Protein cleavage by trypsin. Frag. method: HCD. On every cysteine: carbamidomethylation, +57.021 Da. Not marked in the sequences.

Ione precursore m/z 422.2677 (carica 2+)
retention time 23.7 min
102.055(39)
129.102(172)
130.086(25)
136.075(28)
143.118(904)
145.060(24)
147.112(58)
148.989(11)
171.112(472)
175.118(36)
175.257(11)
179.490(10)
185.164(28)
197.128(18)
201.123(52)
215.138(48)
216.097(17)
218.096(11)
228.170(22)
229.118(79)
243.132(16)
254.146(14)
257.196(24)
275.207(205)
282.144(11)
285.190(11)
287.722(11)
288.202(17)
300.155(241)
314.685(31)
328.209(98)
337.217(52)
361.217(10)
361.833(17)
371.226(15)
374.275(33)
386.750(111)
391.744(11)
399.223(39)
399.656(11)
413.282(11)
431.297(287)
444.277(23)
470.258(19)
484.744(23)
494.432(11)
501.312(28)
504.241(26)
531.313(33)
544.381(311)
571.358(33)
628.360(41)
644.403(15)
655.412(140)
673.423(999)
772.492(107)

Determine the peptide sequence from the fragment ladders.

With a charge of 2+, the precursor at m/z 422.2677 amounts to 842.521 Da as a neutral molecule.

y series, C-terminal residue first, counted from water plus a proton (19.018):
y1 147.112: +128.094 = K
y2 275.207: +128.095 = K
y3 374.275: +99.068 = V
y4 431.297: +57.022 = G
y5 544.381: +113.084 = L/I
y6 673.423: +129.042 = E
y7 772.492: +99.069 = V
Delta mass, final y ion to intact peptide (MH+): 71.04 = A

b series, reading in from the N-terminus, initial value a proton (1.007):
b2 171.112: +170.105 = tentatively A + V, or G + L/I, order unknown
b3 300.155: +129.043 = E
b5 470.258: +170.103 = tentatively A + V, or G + L/I, order unknown
Interval from the last b ion to the full peptide (MH+ less H2O): 355.26 = a stretch of undetermined residues

Match: AVEIGVKK, calculated mass 842.523 Da. These steps cannot tell L from I.

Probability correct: 99%
Ions assigned:
ion	m/z
Imm-E	102.055
y1-H2O	129.102
y1-NH3	130.086
a2	143.118
y1	147.112
b2	171.112
int. VE-CO	201.123
int. EI-CO	215.138
int. VK	228.170
int. VE	229.118
int. EI	243.132
y2-H2O	257.196
y2	275.207
b3-H2O	282.144
int. GVK	285.190
b3	300.155
y6-H2O++	328.209
y6++	337.217
y3	374.275
y7++	386.750
int. VEIG	399.223
y4	431.297
b5	470.258
y5	544.381
y6-H2O	655.412
y6	673.423
y7	772.492